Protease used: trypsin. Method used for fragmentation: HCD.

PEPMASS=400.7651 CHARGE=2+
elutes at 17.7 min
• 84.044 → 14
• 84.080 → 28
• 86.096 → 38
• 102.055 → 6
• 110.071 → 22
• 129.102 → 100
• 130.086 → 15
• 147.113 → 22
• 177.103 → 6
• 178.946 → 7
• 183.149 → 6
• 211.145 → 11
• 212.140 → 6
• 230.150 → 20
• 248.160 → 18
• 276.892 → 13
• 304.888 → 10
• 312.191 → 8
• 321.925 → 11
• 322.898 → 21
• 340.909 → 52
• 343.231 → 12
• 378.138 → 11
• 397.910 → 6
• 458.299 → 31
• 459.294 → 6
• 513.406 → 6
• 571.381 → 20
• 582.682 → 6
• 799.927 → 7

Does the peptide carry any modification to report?
Nope.

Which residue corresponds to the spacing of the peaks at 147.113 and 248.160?
The peaks are 101.047 apart, matching threonine (T) with residue mass 101.048.

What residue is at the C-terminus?
Lysine, written K.

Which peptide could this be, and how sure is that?
1. TKIPITK (90%)

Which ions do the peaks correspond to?
84.080 [K-NH3 immonium], 86.096 [L/I immonium], 129.102 [y1-H2O], 130.086 [y1-NH3], 147.113 [y1], 212.140 [b2-H2O], 230.150 [b2], 248.160 [y2], 312.191 [internal PIT], 343.231 [b3], 458.299 [y4], 571.381 [y5]

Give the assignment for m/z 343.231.
The ion b3 accounts for m/z 343.231: the first 3 residues (TKI), charge 1+.

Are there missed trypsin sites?
1: after K2.

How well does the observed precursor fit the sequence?
The computed m/z is 400.7656; the error is therefore -1.4 ppm.